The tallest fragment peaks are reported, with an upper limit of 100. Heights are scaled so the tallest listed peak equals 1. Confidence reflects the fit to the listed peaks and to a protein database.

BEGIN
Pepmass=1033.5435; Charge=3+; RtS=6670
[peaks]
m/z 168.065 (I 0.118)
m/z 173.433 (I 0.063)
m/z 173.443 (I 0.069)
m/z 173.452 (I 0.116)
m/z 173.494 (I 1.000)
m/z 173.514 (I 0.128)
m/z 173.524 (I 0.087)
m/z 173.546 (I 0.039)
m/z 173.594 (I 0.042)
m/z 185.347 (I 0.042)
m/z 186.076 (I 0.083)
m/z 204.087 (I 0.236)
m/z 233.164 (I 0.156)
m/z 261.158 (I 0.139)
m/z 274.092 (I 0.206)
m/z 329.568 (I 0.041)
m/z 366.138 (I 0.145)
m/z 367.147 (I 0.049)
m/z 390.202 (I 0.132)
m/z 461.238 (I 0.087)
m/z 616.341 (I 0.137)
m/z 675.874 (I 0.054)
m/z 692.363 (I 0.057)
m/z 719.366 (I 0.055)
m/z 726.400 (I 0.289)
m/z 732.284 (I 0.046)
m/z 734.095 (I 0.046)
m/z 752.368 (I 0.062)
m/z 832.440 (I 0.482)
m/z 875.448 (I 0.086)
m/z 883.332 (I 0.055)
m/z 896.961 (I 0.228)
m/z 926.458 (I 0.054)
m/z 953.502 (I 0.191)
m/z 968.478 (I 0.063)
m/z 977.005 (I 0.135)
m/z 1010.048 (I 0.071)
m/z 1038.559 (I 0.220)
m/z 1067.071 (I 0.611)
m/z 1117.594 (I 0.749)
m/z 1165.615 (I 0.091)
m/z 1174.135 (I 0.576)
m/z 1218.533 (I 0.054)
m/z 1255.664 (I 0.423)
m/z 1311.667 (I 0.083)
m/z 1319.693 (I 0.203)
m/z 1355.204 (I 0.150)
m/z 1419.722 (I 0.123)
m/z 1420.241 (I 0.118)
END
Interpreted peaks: y5 = 616.341, y12++ = 675.874, y13++ = 726.400, y15++ = 832.440, y16++ = 896.961, y17++ = 953.502, y18++ = 1010.048, y19++ = 1038.559, y20++ = 1067.071, y21++ = 1117.594, y22++ = 1174.135, y23++ = 1255.664, y24++ = 1319.693, y25++ = 1355.204, y26++ = 1419.722, b2 = 261.158, b3 = 390.202, b4 = 461.238, b6 = 752.368, y22-NH3++ = 1165.615, a2 = 233.164
Top candidate: FLEAQYLTGGLIEPDTPGRVPLDEALQR (near certain, 99%)
Elemental formula: C139H220N36O44
Theoretical neutral mass: 3097.6084 Da
Mass error: +0.1 ppm
Share of listed intensity explained: 61%
Bonds covered: 15 of 27
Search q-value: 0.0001
Neutral mass: 3097.609 Da

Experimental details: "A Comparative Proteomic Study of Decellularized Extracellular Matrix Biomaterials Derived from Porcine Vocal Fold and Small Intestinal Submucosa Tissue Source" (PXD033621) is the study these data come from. In terms of species, the sample is from Sus scrofa. Sample details: material: small intestinal submucosa; treatment: decellularized (commercial). The protease used was trypsin. Measured on Orbitrap Fusion.